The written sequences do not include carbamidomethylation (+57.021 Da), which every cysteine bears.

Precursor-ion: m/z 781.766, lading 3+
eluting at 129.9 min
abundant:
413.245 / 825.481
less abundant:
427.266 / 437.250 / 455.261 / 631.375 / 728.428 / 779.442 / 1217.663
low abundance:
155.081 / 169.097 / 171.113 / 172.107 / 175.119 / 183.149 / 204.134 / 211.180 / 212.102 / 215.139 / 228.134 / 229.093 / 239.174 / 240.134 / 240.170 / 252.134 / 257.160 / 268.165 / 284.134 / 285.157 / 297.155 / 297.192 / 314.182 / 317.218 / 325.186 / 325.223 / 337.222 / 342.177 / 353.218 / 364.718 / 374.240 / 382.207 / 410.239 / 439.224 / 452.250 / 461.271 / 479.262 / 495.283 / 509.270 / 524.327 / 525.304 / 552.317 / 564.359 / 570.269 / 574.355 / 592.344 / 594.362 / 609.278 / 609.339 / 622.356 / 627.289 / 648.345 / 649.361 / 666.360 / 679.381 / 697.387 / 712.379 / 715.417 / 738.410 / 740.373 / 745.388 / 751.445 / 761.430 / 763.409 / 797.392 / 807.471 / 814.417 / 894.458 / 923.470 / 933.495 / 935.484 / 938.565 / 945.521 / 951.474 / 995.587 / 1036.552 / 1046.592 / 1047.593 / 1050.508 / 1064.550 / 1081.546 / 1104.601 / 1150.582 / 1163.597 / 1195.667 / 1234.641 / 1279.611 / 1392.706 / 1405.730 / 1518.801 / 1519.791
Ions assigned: 204.134 y2 | 317.218 y3 | 374.240 y4 | 461.271 y5 | 574.355 y6 | 631.375 y7 | 728.428 y8 | 364.718 y8^2 | 825.481 y9 | 413.245 y9^2 | 938.565 y10 | 995.587 y11 | 171.113 b2 | 228.134 b3 | 285.157 b4 | 342.177 b5 | 455.261 b6 | 552.317 b7 | 609.339 b8 | 666.360 b9 | 779.442 b10 | 1046.592 b13 | 1217.663 b16 | 1405.730 b18 | 1518.801 b19 | 807.471 y9-H2O | 437.250 b6-H2O | 648.345 b9-H2O | 761.430 b10-H2O | 257.160 a4 | 314.182 a5 | 427.266 a6 | 751.445 a10 | 155.081 PG internal | 212.102 PGG internal | 252.134 PPG internal | 268.165 GLP internal | 325.186 GGLP internal | 382.207 PGLGG internal | 452.250 PPGLS internal | 479.262 PGGLPG internal | 509.270 PPGLSG internal | 525.304 PGLSGL internal | 1047.593 b13 13C
Top candidate: GLGGGLPGGLPGLGGGMGLPPGLSGLGK (almost certain, 99%)
Modifications: none
Chemical formula: C104H175N29O30S
Calculated mass: 2342.2780 Da
Protein's organism: Ruegeria pomeroyi
Neutral mass: 2342.276 Da
Order not fixed by the main ion series: G1-L2, P11-L13, G27-K28

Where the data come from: Organisms in this study: Alteromonas macleodii and Ruegeria pomeroyi DSS-3. Conditions of this sample: strain: DSS-3; material: cells; medium: acetate. Digestion was done with trypsin. Note that the instrument was Orbitrap Fusion.